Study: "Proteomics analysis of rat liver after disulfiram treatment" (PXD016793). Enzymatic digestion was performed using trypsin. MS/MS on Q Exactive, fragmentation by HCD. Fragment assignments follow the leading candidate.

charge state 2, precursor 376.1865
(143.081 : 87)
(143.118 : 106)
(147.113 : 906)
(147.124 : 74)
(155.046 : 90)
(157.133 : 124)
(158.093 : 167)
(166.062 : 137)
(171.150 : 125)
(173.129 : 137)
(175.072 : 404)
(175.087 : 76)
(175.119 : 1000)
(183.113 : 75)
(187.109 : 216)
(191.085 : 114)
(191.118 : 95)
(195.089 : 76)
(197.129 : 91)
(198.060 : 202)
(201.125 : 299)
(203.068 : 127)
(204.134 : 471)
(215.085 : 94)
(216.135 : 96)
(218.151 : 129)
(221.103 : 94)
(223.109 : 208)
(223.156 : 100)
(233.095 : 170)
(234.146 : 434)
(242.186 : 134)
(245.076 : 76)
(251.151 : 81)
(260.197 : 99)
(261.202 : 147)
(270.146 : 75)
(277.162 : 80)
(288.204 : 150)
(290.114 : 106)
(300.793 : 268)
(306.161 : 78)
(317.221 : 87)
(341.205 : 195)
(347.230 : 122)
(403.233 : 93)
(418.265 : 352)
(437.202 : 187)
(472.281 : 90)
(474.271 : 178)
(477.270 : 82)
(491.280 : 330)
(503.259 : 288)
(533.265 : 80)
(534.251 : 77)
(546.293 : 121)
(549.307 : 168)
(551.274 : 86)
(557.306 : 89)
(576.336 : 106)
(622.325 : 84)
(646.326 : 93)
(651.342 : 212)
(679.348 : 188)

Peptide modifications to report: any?
None to report.

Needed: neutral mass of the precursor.
The expression (m/z − 1.00728) × 2 evaluates to 750.358 Da.

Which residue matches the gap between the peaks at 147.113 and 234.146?
Observed 87.033, residue mass 87.032, matched to serine (S).

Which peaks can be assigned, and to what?
147.113	y1
234.146	y2
347.230	y3
418.265	y4
549.307	y5
203.068	b2
216.135	y2-H2O
201.125	y4-NH3^2
175.072	a2

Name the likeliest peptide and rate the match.
DSMALSK
Confidence: 95%
Could also be: n/a

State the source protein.
L-serine dehydratase/L-threonine deaminase (Sds, P09367), residues 15 to 21.

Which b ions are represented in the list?
b2.

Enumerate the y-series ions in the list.
y1, y2, y3, y4 and y5.

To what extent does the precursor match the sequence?
By calculation the m/z is 376.1864, which means an error of +0.3 ppm.